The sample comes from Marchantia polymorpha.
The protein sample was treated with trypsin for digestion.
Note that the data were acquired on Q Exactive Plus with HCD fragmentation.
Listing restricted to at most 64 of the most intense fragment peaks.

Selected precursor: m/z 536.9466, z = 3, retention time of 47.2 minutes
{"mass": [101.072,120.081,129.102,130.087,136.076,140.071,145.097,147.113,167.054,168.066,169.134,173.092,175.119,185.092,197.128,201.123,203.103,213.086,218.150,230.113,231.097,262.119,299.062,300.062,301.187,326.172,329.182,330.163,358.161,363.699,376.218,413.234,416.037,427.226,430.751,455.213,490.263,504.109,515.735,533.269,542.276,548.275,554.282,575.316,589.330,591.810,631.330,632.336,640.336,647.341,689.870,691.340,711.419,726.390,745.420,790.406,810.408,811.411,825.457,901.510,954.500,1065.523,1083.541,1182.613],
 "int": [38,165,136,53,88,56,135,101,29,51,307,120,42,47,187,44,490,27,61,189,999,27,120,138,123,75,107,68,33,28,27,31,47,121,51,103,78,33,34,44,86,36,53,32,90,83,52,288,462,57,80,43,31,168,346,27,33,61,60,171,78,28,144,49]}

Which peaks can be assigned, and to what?
129.102 y(1)-H2O | 130.087 y(1)-NH3 | 145.097 internal TA-CO | 147.113 y(1) | 169.134 internal VP-CO | 173.092 internal TA | 197.128 internal VP | 201.123 y(2)-NH3 | 203.103 a(2) | 213.086 b(2)-H2O | 218.150 y(2) | 230.113 internal GTA | 231.097 b(2) | 301.187 y(3)-H2O | 326.172 internal EVP | 330.163 b(3) | 358.161 internal VEE | 363.699 y(7) 2+ | 376.218 y(4) | 413.234 y(8) 2+ | 427.226 y(12) 3+ | 455.213 internal PVEE | 490.263 y(5) | 533.269 y(10)-H2O 2+ | 542.276 y(10) 2+ | 554.282 internal PVEEV | 589.330 y(6) | 591.810 y(11) 2+ | 631.330 y(12)-H2O 2+ | 640.336 y(12) 2+ | 689.870 y(13) 2+ | 691.340 internal PVEEVH | 726.390 y(7) | 825.457 y(8) | 954.500 y(9) | 1065.523 y(10)-H2O | 1083.541 y(10) | 1182.613 y(11)

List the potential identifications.
1) TEVPVEEVHVNGTAK: 99%